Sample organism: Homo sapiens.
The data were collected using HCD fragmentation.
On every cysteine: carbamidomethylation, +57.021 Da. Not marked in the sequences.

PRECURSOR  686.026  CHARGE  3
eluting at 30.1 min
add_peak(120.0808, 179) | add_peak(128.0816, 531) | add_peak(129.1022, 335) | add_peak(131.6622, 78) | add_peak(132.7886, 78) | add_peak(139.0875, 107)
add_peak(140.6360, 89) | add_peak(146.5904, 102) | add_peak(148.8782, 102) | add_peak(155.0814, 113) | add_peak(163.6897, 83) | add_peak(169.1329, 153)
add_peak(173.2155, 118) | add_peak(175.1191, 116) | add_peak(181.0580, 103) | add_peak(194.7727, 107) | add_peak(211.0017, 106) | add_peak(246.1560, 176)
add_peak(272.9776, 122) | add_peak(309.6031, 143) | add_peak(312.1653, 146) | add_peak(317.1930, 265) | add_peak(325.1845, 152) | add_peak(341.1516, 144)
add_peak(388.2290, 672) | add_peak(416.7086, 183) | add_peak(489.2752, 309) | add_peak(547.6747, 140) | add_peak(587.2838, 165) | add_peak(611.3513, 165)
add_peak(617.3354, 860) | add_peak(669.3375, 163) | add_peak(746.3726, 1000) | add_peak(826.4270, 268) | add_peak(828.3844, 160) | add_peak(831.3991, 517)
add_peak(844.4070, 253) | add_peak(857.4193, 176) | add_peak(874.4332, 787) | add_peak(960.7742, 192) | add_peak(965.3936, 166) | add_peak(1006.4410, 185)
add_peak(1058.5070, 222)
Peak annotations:
388.2290	y5
489.2752	y6 +T
617.3354	y7 +Q
746.3726	y8 +E
874.4332	y9 +Q
611.3513	b6
826.4270	b8 +SQ
857.4193	y9-NH3
Best match: KSPVQASQAATLQEQTAAAGV [90%]
Modifications: none | Monoisotopic mass: 2055.0596 Da | Matched intensity: 41% | Backbone bonds with an ion: 7 of 20 | Observed mass: 2055.056 Da | Order not shown by the fragments: K1-A6, S7-Q8, A9-L12, A17-V21